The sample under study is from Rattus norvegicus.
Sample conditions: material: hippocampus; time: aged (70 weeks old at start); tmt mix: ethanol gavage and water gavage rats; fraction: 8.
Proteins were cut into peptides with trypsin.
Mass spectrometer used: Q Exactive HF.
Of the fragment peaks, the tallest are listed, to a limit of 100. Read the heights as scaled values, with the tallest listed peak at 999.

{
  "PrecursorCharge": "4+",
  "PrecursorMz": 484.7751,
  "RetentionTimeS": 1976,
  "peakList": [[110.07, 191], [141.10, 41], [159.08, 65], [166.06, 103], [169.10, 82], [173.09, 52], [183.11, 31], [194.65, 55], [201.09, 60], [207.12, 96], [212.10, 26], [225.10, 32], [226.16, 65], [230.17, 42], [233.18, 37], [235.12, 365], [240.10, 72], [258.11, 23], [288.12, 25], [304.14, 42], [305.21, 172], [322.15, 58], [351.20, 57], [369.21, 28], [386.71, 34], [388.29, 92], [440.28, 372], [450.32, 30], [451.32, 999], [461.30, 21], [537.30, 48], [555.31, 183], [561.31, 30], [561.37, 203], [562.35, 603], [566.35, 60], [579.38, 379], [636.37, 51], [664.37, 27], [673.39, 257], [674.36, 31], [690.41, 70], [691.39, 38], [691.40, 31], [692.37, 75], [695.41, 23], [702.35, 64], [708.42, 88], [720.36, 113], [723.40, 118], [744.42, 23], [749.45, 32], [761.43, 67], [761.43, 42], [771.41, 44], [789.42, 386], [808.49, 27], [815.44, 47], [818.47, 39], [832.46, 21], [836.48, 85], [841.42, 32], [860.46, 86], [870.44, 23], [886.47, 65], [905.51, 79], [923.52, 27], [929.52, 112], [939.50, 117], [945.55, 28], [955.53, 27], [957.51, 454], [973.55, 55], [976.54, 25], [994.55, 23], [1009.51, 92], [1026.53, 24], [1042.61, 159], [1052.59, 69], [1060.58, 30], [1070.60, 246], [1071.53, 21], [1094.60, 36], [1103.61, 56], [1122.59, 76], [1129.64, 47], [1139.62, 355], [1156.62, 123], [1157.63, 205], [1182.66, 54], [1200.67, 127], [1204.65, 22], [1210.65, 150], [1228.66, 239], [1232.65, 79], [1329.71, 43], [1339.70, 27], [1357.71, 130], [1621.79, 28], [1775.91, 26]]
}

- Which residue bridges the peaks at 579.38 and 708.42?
  A difference of 129.04 is observed; it matches glutamate (E), residue mass 129.04.

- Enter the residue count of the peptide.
  Peptide length = 12 residues.

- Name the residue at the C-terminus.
  K (lysine).

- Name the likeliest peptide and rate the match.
  (tmtpro)-PHSYPALSAEQK(tmtpro)
Est. probability: 0.85
Runners-up: (tmtpro)-HPSYPALSAEQK(tmtpro) (prob. 0.15)
The peaks leave doubt about the order of one residue pair.

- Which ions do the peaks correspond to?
  451.32 y_1 | 562.35 y_2-NH3 | 957.51 b_6 | 789.42 b_4 | 579.38 y_2 | 1139.62 b_8-H2O | 1070.60 b_7 | 1228.66 b_9 | 1157.63 b_8 | 561.37 y_2-H2O | 110.07 Imm-H | 305.21 cleaved tag | 1042.61 a_7 | 1210.65 b_9-H2O | 1357.71 b_10 | 1200.67 a_9 | 939.50 b_6-H2O | 929.52 a_6 | 708.42 y_3 | 169.10 internal PA | 240.10 internal EQ-H2O | 690.41 y_3-H2O | 1052.59 b_7-H2O | 761.43 a_4 | 159.08 internal SA | 226.16 y_1(2+) | 886.47 b_5 | 201.09 internal AE | 173.09 internal AE-CO | 1129.64 a_8 | 771.41 b_4-H2O | 1329.71 a_10 | 141.10 internal PA-CO | 691.39 y_3-NH3 | 225.10 internal HS | 369.21 internal PALS | 1339.70 b_10-H2O | 288.12 internal SAE | 258.11 internal EQ